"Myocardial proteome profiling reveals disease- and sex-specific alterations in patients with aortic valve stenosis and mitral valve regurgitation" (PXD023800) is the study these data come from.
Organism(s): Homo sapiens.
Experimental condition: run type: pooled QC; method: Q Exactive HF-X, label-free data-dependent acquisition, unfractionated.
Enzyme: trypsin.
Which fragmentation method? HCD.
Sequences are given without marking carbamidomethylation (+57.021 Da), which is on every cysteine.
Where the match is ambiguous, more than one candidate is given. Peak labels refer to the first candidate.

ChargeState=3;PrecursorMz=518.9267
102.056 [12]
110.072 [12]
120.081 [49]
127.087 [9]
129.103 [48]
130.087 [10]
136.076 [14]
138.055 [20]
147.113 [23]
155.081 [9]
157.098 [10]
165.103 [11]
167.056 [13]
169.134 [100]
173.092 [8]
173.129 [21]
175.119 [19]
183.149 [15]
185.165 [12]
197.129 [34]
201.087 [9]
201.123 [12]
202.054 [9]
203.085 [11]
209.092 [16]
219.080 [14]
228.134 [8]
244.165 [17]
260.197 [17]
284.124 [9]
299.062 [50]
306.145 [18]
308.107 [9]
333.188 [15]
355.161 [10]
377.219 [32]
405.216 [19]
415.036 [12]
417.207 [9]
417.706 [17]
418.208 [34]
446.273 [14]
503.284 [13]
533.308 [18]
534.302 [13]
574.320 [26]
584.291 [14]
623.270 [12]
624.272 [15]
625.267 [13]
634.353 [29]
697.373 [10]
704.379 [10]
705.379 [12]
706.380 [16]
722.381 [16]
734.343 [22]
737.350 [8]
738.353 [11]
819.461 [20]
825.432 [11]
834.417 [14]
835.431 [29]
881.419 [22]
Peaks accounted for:
175.119 → y1 +R
584.291 → y5
697.373 → y6 +L
825.432 → y7 +Q
228.134 → b2 +LN
102.056 → E immonium
110.072 → H immonium
Peptide candidates:
  LNEMEIQLSHANR (75%)
  something unlisted (25%)
Observed mass: 1553.758 Da